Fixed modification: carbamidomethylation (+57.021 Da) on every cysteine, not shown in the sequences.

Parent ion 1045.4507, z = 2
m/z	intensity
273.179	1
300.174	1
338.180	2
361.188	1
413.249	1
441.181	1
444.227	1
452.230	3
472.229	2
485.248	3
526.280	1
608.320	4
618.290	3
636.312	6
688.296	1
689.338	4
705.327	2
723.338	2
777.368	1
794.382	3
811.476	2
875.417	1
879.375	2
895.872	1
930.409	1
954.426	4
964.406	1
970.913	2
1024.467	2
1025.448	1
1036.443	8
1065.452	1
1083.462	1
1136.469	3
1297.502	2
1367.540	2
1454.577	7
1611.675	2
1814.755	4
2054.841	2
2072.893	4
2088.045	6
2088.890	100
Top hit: FQGFGVSACATCDGFFYR
Estimated confidence: 99%
Modified residues: only the fixed ones; Elemental formula: C94H128N24O27S2; Calculated mass: 2088.8822 Da; Share of listed intensity explained: 30%; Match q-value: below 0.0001; Order taken from the database: F1-Q2, F4-V6, C12-D13, G14-F15, Y17-R18
Assigned peaks:
ion	m/z
y2	338.180
GFGV internal	361.188
y3	485.248
a6	608.320
b6	636.312
y5	689.338
b7-H2O	705.327
b7	723.338
b8-NH3	777.368
b8	794.382
y15 2+	879.375
b9	954.426
y7	964.406
b10	1025.448
precursor-H2O 2+	1036.443
y8	1065.452
y9	1136.469
y11	1367.540
y12	1454.577
y16	1814.755

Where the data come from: The specimen is from Caulobacter vibrioides NA1000. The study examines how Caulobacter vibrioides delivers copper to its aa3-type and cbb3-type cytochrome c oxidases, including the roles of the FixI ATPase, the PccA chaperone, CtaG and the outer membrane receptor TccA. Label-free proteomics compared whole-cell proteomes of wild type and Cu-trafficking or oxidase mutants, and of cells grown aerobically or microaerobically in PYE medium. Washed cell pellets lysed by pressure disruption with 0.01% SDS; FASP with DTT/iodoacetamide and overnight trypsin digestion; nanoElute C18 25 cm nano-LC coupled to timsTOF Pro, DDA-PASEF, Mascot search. Experimental condition: strain: NA1000; material: whole cells. The proteins were cleaved with trypsin. The data come from timsTOF Pro.